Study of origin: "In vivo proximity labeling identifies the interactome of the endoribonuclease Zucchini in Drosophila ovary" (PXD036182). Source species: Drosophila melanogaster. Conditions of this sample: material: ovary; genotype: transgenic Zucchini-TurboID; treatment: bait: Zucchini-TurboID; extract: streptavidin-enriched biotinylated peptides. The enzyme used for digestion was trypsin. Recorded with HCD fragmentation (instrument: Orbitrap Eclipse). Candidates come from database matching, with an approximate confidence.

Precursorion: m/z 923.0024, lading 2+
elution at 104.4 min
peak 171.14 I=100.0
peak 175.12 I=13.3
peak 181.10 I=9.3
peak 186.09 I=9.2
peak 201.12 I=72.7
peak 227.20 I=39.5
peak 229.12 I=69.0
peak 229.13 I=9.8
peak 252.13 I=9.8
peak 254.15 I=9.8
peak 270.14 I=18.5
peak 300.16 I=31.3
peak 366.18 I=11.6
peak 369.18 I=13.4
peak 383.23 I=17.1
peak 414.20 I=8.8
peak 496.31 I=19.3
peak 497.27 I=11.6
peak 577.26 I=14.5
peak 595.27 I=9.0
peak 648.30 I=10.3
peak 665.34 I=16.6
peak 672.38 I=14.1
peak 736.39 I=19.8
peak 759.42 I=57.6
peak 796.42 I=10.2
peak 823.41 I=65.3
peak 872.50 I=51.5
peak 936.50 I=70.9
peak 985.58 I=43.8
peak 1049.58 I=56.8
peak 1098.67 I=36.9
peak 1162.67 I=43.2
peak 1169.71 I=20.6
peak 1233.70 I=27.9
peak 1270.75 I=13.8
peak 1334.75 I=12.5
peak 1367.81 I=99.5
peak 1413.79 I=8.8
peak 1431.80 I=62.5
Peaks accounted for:
- y1 +R, 175.12
- y5, 665.34
- y6 +A, 736.39
- y7 +S, 823.41
- y8 +L, 936.50
- y9 +L, 1049.58
- y10 +L, 1162.67
- y11 +A, 1233.70
- y12 +T, 1334.75
- y13 +P, 1431.80
- b2 +DL, 229.12
- b3 +A, 300.16
- b4 +N, 414.20
- b8, 796.42
- y6-CH4SO, 672.38
- y7-CH4SO, 759.42
- y8-CH4SO, 872.50
- y9-CH4SO, 985.58
- y10-CH4SO, 1098.67
- y11-CH4SO, 1169.71
- y12-CH4SO, 1270.75
- y13-CH4SO, 1367.81
- y13-H2O, 1413.79
- b6-NH3, 595.27
- a2, 201.12
- internal AN, 186.09
- internal PTA-H2O, 252.13
- internal PTA, 270.14
- internal PTAL, 383.23
- internal PTALL, 496.31
Top hit: DLANPTALLLSAVM[Oxidation]MLR, probability 0.50; DLANPTALLLSAVMM[Oxidation]LR, probability 0.45
The peaks do not settle the modification site.
Observed mass: 1843.990 Da